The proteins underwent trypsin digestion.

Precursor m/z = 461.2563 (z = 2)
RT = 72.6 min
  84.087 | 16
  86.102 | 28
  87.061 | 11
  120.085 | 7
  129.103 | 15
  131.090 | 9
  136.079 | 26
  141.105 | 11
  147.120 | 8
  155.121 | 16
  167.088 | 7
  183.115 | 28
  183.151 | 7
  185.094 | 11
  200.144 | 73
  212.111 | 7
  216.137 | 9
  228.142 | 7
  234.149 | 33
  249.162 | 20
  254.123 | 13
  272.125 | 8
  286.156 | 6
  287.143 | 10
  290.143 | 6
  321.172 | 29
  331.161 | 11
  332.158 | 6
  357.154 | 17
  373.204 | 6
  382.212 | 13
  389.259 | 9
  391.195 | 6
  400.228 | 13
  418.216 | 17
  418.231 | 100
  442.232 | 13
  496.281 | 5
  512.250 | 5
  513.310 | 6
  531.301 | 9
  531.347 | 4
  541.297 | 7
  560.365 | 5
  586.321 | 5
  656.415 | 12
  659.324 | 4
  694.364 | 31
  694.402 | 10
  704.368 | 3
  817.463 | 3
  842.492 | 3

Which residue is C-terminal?
Lysine (K).

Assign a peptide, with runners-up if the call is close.
  NLYLPSSK, 98%

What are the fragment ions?
mz,ion
129.103,y1-H2O
216.137,y2-H2O
234.149,y2
272.125,int PSS
321.172,y3
391.195,b3
418.231,y4
513.310,y5-H2O
531.301,y5
694.364,y6